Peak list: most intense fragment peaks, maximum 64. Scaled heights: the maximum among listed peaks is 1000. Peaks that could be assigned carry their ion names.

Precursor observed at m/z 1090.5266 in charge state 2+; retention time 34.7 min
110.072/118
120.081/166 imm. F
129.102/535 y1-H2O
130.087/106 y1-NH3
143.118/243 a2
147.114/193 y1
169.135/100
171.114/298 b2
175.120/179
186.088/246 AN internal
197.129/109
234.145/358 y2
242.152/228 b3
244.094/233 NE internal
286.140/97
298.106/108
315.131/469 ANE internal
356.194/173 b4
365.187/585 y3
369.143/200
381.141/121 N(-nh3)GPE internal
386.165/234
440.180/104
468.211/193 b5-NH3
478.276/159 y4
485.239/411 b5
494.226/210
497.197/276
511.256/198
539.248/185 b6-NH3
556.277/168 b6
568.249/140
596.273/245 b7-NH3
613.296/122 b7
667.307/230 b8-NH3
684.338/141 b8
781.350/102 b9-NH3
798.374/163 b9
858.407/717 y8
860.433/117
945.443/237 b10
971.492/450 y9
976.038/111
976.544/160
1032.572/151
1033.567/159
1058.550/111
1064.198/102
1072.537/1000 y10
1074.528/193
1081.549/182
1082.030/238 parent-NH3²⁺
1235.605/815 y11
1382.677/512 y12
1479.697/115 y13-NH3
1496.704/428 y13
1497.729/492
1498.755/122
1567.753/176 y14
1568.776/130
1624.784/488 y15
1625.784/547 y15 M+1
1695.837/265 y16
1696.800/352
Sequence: AVANEAGANFYTIN(-nh3)GPEIMSK
Match probability: 0.35
Runners-up: AVANEAGANFYTIN(-nh3)GPELMSK (confidence 0.35)
Precursor neutral mass: 2179.039 Da

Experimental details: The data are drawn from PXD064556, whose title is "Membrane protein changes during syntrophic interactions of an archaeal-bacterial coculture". Species listed for the study: Nitratidesulfovibrio vulgaris str. Hildenborough and Methanococcus maripaludis S2. Recorded for this sample: material: whole cells; medium: CCMA medium, anaerobic, 37 °C; time: stationary phase. Peptides were produced with trypsin as the protease. The instrument in this experiment was Orbitrap Exploris 480; ions were fragmented by HCD.